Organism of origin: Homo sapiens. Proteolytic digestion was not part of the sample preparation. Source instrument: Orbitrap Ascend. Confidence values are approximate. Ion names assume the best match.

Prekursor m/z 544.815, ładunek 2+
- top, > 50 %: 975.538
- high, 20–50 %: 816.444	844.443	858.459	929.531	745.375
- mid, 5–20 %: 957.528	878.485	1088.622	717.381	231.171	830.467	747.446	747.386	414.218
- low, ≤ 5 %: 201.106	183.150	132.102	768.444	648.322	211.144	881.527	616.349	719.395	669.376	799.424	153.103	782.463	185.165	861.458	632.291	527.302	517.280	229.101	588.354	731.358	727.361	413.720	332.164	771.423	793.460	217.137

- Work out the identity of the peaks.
  y_1 at 132.102; a_2 at 183.150; internal-PM-CO at 201.106; b_2 at 211.144; internal-PM at 229.101; y_2 at 231.171; internal-SML at 332.164; internal-PMGK at 414.218; b_5 at 527.302; internal-PMGKSM at 632.291; a_7 at 717.381; b_7-H2O at 727.361; b_7 at 745.375; y_7 at 747.446; a_8 at 830.467; b_8 at 858.459; y_8-NH3 at 861.458; y_8 at 878.485; a_9 at 929.531; b_9 at 957.528; y_9 at 975.538; parent at 1088.622

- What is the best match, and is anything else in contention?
  1. IPMGKSMLVL 0.99

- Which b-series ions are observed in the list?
  b2, b5, b7, b8 and b9.

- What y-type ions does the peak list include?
  y1, y2, y7, y8 and y9.